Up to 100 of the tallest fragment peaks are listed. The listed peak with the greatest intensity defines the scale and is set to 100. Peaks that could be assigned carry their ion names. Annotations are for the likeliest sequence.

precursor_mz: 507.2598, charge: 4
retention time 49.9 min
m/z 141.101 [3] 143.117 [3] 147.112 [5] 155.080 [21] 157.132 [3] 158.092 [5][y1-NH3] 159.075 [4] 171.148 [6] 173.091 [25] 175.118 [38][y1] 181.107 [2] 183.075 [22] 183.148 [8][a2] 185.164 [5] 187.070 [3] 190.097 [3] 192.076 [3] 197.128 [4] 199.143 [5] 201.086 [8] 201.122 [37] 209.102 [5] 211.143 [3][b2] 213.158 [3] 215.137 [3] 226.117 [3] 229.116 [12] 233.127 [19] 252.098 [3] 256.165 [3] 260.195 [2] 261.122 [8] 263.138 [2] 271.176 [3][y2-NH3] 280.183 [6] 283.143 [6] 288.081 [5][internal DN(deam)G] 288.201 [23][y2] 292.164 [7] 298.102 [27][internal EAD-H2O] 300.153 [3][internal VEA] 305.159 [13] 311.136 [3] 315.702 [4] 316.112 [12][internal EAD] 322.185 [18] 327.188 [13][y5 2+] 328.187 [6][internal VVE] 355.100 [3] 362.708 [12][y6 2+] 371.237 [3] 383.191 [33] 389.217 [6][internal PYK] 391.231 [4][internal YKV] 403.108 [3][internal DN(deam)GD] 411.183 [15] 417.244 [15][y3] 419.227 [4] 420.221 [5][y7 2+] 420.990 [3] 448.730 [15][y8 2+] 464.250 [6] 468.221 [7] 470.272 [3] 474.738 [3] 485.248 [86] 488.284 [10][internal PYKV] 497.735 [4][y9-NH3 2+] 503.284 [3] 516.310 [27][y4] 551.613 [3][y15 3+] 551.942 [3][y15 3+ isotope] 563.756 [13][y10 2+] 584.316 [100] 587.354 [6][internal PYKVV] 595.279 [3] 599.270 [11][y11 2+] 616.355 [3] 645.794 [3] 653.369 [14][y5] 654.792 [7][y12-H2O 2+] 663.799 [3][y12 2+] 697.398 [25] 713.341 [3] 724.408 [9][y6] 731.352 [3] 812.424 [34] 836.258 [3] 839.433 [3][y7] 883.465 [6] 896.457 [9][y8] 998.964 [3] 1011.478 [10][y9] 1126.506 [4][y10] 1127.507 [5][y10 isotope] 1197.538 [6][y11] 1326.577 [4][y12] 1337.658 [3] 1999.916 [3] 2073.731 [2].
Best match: LPYKVVEADN(deam)GDAHVELR [near certain]
Modifications: deamidation on N10
Molecular formula: C89H140N24O30
Calculated monoisotopic mass: 2025.0167 Da
Mass error: -3.3 ppm
Explained intensity: 35%
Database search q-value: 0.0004
Source protein: Chaperone protein DnaK (dnaK, A0A0K2GDF1)
Position in protein: 89-106
Organism: Nitrospira moscoviensis

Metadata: Taxon: Nitrospira moscoviensis. The sample: run type: fraction series; strain: M-1; genome: NZ_CP011801.1; material: cells; medium: NOB mineral salts medium with nitrite; setting: membrane bioreactor, steady state; extract: soluble protein fraction, high pH reversed-phase fractionated; fraction: high pH fraction 3. Cleaved with trypsin. The spectra were recorded on Q Exactive.